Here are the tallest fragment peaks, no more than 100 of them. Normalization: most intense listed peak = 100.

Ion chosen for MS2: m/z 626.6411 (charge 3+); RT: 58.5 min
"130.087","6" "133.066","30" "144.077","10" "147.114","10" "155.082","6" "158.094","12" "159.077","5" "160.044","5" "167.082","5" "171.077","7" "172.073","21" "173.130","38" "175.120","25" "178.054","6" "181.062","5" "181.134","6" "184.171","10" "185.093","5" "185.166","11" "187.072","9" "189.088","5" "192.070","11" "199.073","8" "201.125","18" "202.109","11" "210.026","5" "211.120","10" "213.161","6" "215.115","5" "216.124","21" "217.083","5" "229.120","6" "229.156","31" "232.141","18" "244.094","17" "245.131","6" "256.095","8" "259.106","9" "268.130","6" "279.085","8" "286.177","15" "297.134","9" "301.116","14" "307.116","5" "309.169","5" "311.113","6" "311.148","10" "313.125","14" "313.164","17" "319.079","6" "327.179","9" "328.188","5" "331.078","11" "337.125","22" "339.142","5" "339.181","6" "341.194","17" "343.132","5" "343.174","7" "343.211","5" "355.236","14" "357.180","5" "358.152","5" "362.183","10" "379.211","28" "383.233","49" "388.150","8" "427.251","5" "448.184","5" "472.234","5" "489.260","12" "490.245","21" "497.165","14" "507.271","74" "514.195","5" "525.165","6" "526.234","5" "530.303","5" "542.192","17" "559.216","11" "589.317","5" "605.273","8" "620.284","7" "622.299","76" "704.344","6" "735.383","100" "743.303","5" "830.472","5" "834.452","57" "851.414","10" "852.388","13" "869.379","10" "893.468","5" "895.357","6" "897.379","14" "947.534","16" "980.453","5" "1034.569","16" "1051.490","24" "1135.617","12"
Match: (cam)-GGESGNPSTSLVLDQFGR (0.75)
Annotated peaks:
144.077	a2
158.094	y1-NH3
159.077	int. GE-CO
167.082	int. PS-H2O
171.077	int. ST-H2O
172.073	b2
173.130	int. SL-CO
175.120	y1
185.093	int. PS
185.166	int. LV-CO
187.072	int. GE
189.088	int. ST
199.073	int. ES-H2O
201.125	int. SL
213.161	int. LV
215.115	y2-NH3
217.083	int. ES
229.120	int. LD
232.141	y2
244.094	int. DQ
259.106	int. SGN
301.116	b3
328.188	int. VLD
357.180	int. LDQ
362.183	y3-NH3
379.211	y3
388.150	b4
448.184	int. DQFG
489.260	y4-H2O
490.245	y4-NH3
507.271	y4
542.192	b6-NH3
559.216	b6
605.273	y5-NH3
622.299	y5
735.383	y6
743.303	b8
834.452	y7
947.534	y8
1034.569	y9
1135.617	y10

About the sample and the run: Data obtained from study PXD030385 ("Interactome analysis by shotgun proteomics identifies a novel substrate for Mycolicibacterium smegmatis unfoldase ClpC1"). Taxon: Mycolicibacterium smegmatis MC2 155. Sample conditions: strain: MC2155; treatment: anti-FLAG co-immunoprecipitation. Proteins were subjected to digestion with trypsin. Spectra from Q Exactive.